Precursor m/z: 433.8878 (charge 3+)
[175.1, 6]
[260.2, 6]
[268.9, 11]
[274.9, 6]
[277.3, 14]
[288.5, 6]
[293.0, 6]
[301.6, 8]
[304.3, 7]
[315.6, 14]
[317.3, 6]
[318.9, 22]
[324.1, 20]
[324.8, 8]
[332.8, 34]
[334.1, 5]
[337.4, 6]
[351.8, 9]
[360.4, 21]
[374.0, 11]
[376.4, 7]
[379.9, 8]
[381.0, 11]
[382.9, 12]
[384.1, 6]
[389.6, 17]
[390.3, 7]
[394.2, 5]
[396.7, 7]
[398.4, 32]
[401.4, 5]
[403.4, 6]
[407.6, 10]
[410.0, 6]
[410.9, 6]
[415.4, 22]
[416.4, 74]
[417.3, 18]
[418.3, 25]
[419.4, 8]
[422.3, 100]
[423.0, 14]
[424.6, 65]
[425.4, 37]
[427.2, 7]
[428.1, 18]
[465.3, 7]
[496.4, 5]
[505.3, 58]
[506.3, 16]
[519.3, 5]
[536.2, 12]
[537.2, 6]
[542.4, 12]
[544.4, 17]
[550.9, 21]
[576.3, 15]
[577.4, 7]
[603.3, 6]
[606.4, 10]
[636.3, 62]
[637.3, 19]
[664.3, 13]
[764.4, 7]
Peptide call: AQHQAQMSTLGK
Chance of being right: 99%
Mods: none | Chemical formula: C53H90N18O18S | Monoisotopic mass: 1298.6401 Da | Intensity explained: 37% | Bond coverage: 7 of 11 | Observed mass: 1298.642 Da | Residues whose order the peaks leave open: A1-Q2, S8-T9, L10-K12
Marked peaks: y3+ +LGK = 317.3 | y5+ +ST = 505.3 | y6+ +M = 636.3 | y6++ = 318.9 | y7+ +Q = 764.4 | y7++ = 382.9 | y10++ +HQA = 550.9 | b3+ +AQH = 337.4 | b4+ +Q = 465.3 | b5+ +A = 536.2 | b5++ = 268.9 | b6+ +Q = 664.3 | b6++ = 332.8 | b7++ +M = 398.4 | b5-NH3+ = 519.3 | y4+ or y8++ = 418.3 | parent-H2O+++ = 428.1 | y5+ M+1 = 506.3 | b5+ M+1 = 537.2 | y6+ M+1 = 637.3

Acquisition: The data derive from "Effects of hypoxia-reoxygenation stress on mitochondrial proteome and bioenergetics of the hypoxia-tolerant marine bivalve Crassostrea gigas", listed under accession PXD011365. Sample origin: Magallana gigas. Conditions of this sample: material: gill mitochondria; extract: phosphoprotein-enriched mitochondrial proteins. Proteolysis was carried out with trypsin. Expect fragment mass errors of up to 0.5 m/z.